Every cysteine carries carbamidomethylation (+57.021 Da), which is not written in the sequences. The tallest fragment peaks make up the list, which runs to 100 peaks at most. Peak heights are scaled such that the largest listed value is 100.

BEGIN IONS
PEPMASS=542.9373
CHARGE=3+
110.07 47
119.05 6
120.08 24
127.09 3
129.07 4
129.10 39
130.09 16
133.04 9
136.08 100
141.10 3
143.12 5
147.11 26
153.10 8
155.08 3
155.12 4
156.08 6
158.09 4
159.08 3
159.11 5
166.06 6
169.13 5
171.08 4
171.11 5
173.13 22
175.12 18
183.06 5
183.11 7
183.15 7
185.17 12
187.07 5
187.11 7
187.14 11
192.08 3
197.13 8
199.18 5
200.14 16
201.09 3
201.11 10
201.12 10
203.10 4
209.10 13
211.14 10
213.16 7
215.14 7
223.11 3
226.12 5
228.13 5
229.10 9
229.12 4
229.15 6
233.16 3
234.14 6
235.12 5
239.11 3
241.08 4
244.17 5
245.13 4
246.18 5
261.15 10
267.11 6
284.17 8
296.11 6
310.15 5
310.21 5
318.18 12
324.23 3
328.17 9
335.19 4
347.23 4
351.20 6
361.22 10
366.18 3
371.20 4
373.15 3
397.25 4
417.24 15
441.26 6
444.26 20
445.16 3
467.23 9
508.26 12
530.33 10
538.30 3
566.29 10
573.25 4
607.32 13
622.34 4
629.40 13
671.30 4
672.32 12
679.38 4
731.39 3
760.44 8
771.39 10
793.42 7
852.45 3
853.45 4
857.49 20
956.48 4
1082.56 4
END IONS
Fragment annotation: 175.12: y1 +R, 361.22: y3 +VS, 508.26: y4 +M(+15.99), 201.12: b2 +SL, 467.23: b4 +EH, 566.29: b5 +V, 679.38: b6 +I, 793.42: b7 +N, 956.48: b8 +Y, 158.09: y1-NH3, 245.13: y2-NH3, 444.26: y4-CH4SO, 607.32: y5-CH4SO, 183.11: b2-H2O, 173.13: a2, 538.30: a5, 366.18: int(EHV), 110.07: imm. H, 136.08: imm. Y
Proposed sequence: SLEHVINYYM(+15.99)VSR (0.99)
Modified residues: oxidation on M10
Calculated monoisotopic mass: 1625.7872 Da
Explained intensity: 34%
Backbone bonds with an ion: 9 of 12
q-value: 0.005
Protein: Exocyst complex component 7 (LOC118263296, A0A2H1X227)
Residues: 79-91
Order not shown by the fragments: S1-L2, E3-H4, V11-S12

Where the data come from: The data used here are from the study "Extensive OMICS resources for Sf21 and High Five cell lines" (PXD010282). The study covers Spodoptera frugiperda and Trichoplusia ni. Sample details: strain: Sf21; material: cells; extract: tryptic peptides, high pH reversed-phase prefractionated; method: MaxQuant Andromeda peak list, HCD FTMS. Digested with trypsin. Charge deconvolution was applied to those fragments whose charge was readable.